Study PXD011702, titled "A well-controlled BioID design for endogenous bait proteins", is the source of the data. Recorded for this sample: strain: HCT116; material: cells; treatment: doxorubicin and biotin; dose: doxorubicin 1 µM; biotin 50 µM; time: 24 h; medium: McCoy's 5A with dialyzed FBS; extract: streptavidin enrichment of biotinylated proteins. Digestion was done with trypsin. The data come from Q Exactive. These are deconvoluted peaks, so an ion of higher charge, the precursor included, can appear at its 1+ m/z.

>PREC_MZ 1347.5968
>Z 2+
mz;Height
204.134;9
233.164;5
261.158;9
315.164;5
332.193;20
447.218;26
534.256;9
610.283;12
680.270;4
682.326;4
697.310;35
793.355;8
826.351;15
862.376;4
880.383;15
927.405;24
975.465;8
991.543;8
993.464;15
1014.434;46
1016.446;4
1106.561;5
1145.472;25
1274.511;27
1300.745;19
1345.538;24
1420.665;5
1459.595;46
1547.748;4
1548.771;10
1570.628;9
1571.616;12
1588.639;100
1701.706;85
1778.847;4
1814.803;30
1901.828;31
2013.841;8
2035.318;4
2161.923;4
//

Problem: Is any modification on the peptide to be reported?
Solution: No, nothing to report.

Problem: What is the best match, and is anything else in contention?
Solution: LFASDMQSLIENAEMSTESYDQGK
How sure: 0.99

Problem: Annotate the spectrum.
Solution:
204.134 y2
447.218 y4
610.283 y5
697.310 y6
826.351 y7
927.405 y8
1014.434 y9
1145.472 y10
1274.511 y11
1345.538 y12
1459.595 y13
1588.639 y14
1701.706 y15
1814.803 y16
1901.828 y17
261.158 b2
332.193 b3
534.256 b5
793.355 b7
880.383 b8
993.464 b9
1106.561 b10
1420.665 b13
315.164 y3-NH3
1570.628 y14-H2O
1571.616 y14-NH3
862.376 b8-H2O
975.465 b9-H2O
233.164 a2

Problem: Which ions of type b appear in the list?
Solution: b2, b3, b5, b7, b8, b9, b10 and b13.